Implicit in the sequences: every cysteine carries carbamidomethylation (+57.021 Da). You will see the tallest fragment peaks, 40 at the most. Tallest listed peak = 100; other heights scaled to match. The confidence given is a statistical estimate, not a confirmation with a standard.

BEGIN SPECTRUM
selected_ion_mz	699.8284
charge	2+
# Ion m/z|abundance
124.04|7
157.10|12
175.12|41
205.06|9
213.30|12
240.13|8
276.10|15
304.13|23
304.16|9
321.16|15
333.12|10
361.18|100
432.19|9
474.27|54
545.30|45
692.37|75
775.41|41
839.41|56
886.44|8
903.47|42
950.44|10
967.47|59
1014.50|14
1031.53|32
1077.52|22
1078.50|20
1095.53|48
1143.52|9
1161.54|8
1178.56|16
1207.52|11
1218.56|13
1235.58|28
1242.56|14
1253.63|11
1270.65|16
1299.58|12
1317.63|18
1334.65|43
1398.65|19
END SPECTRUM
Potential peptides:
1. VGM[+15.9949]QQM[+15.9949]FALGER, probability 99%
Modifications: oxidation on M3 and oxidation on M6; Formula: C58H95N17O19S2; Bonds covered: 11 of 11; From protein: Lysophosphatidic acid phosphatase type 6 (ACP6, Q9NPH0); Order not shown by the fragments: none
Labelled peaks:
m/z 157.10: b2
m/z 175.12: y1
m/z 205.06: int GM[+15.9949]
m/z 240.13: b3-CH4SO
m/z 276.10: int M[+15.9949]Q
m/z 304.13: b3
m/z 304.16: y2
m/z 333.12: int GM[+15.9949]Q
m/z 361.18: y3
m/z 432.19: b4
m/z 474.27: y4
m/z 545.30: y5
m/z 692.37: y6
m/z 775.41: y7-CH4SO
m/z 839.41: y7
m/z 903.47: y8-CH4SO
m/z 950.44: y8-NH3
m/z 967.47: y8
m/z 1031.53: y9-CH4SO
m/z 1077.52: y9-H2O
m/z 1078.50: y9-NH3
m/z 1095.53: y9
m/z 1178.56: y10-CH4SO
m/z 1235.58: y11-CH4SO
m/z 1242.56: y10
m/z 1299.58: y11
m/z 1398.65: precursor

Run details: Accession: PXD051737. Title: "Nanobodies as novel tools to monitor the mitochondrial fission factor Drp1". The material is from Homo sapiens. Recorded for this sample: strain: HEK293; material: cell lysate pull-down (bound fraction); extract: nanotrap immunoprecipitation. Digest: trypsin. Note that the instrument was Q Exactive HF. Fragment m/z values are singly charged equivalents where a charge could be assigned, and as recorded otherwise.